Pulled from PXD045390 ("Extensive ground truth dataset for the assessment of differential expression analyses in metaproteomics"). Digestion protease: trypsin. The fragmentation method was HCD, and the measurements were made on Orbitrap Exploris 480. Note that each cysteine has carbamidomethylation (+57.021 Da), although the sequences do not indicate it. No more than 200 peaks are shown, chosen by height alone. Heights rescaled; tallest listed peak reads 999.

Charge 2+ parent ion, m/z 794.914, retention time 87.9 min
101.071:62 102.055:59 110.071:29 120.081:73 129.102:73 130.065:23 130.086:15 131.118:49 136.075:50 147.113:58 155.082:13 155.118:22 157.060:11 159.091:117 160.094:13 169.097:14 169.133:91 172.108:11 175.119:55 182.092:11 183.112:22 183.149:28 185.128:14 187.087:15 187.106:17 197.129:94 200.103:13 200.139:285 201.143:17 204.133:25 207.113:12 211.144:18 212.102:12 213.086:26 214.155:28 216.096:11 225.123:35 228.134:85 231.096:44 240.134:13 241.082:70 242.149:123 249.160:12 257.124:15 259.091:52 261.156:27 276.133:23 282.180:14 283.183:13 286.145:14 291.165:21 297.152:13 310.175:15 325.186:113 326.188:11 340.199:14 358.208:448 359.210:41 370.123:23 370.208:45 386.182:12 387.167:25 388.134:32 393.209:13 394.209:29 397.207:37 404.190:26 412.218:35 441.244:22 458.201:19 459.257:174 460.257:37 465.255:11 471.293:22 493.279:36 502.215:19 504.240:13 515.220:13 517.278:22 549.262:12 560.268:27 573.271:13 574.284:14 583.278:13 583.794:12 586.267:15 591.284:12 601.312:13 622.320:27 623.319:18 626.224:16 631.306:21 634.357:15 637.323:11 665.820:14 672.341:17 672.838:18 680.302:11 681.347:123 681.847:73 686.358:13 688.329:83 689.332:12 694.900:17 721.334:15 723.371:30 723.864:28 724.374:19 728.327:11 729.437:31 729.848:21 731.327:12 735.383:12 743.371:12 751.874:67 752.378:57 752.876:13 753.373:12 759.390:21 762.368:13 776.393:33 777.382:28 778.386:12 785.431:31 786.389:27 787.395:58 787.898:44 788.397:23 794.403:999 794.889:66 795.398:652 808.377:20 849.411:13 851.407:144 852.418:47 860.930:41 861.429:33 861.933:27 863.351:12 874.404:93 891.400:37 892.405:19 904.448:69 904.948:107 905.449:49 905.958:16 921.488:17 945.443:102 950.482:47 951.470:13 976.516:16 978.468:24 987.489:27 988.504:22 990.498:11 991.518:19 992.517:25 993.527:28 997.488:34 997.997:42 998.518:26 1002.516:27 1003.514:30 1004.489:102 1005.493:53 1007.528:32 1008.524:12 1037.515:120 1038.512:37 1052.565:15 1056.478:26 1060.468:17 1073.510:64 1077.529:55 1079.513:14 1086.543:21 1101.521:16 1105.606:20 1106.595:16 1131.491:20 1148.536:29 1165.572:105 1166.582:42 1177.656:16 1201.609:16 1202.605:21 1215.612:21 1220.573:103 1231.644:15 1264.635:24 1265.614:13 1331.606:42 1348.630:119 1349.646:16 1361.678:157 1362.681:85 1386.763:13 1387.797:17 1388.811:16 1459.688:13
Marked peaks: Q immonium at 101.071, y(1)-H2O at 129.102, y(1)-NH3 at 130.086, Y immonium at 136.075, y(1) at 147.113, y(2)-NH3 at 187.106, a(2) at 200.139, a(2) 13C at 201.143, y(2) at 204.133, int(PGG) at 212.102, b(2) at 228.134, y(3) at 261.156, b(3) at 325.186, b(3) 13C at 326.188, y(4)-H2O at 340.199, y(4) at 358.208, y(4) 13C at 359.210, int(PVQS) at 412.218, y(5) at 471.293, y(11)-H2O++ at 574.284, b(6)-NH3 at 622.320, b(6)-NH3 13C at 623.319, y(6) at 634.357, y(13)-H2O++ at 672.341, y(13)-NH3++ at 672.838, y(13)++ at 681.347, y(13)++ 13C at 681.847, p-NH3++ at 786.389, y(8) at 851.407, y(9) at 950.482, y(10) at 1037.515, y(10) 13C at 1038.512, y(11)-NH3 at 1148.536, y(11) at 1165.572, y(11) 13C at 1166.582, y(12) at 1264.635, y(13) at 1361.678, y(13) 13C at 1362.681
Candidate: NIPVQSVGCYIPGGK, 99%
PTMs: only the fixed ones
Formula: C70H113N19O21S
Theoretical neutral mass: 1587.8079 Da
Share of listed intensity explained: 28%
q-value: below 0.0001
Observed mass: 1587.813 Da
Order not shown by the fragments: N1-I2, G8-C9
Apparently also in the isolation window: IQQFQAWGAYSYK (2+, m/z 795.39): b(2) at 242.149, y(2) at 310.175, b(3) at 370.208, y(3) at 397.207, b(4) at 517.278, y(4) at 560.268, y(5) at 631.306, y(6) at 688.329, y(7) at 874.404, y(8) at 945.443, y(9) at 1073.510, y(10) at 1220.573, y(11) at 1348.630